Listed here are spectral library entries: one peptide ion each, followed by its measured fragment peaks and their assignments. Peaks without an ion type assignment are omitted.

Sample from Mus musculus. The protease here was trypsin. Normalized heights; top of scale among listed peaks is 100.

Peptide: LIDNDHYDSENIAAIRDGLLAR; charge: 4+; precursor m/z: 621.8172
102.055 6 E immonium
110.072 25 H immonium
136.076 14 Y immonium
175.119 23 y1+
199.180 83 a2+
227.175 19 b2+
230.076 5 DN internal
253.093 3 DH internal
301.127 5 HY internal
482.162 12 DNDH internal
492.801 9 y9++
528.318 36 y10++
529.345 14 y5+
584.862 11 y11++
638.664 23 y17+++
641.883 16 y12++
677.008 8 y18+++
706.401 6 y13++
715.019 18 y19+++
749.923 28 y14++
753.364 100 y20+++
791.059 28 y21+++
791.394 47 y21+++ 13C
798.921 3 y15-NH3++
807.433 36 y15++
880.458 6 y16-NH3++
888.965 50 y16++
957.497 9 y17++
957.995 12 y17++ 13C
967.572 4 y9-NH3+
1038.607 4 y10-NH3+
1316.536 3 b11+
Confidence: firm, 99%

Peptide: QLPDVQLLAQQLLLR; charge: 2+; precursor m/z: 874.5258
101.071 10 a1+
175.119 29 y1+
183.150 3 LP-CO internal
185.091 7 PD-CO internal
185.128 4 LA internal
199.180 7 LL-CO internal
200.103 3 AQ internal
211.143 4 LP internal
213.087 74 PD internal
214.155 83 a2+
224.140 26 b2-H2O+
225.122 6 b2-NH3+
227.175 7 LL internal
228.134 10 VQ internal
242.149 32 b2+
271.176 4 y2-NH3+
288.203 14 y2+
312.155 40 PDV internal
339.202 4 b3+
341.218 3 VQL internal
343.162 4 DVQ internal
355.234 7 QLL internal
370.210 4 QQL internal
401.287 14 y3+
425.236 3 LPDV internal
436.219 9 b4-H2O+
437.203 15 b4-NH3+
440.214 45 PDVQ internal
514.370 8 y4+
525.301 15 a5+
535.284 6 b5-H2O+
536.271 15 b5-NH3+
553.297 27 b5+
642.429 16 y5+
663.352 3 b6-H2O+
664.333 6 b6-NH3+
666.379 11 PDVQLL internal
753.461 4 y6-NH3+
753.951 6 y13++
770.487 30 y6+
777.411 7 b7-NH3+
841.526 83 y7+
865.511 8 precursor-H2O++
954.607 81 y8+
1067.691 58 y9+
1106.622 3 b10+
1178.717 9 y10-NH3+
1195.752 46 y10+
1196.756 49 y10+ 13C
1294.817 16 y11+
1295.823 17 y11+ 13C
1409.852 8 y12+
1410.850 13 y12+ 13C
1506.905 60 y13+
1507.900 100 y13+ 13C
Confidence: firm, 99%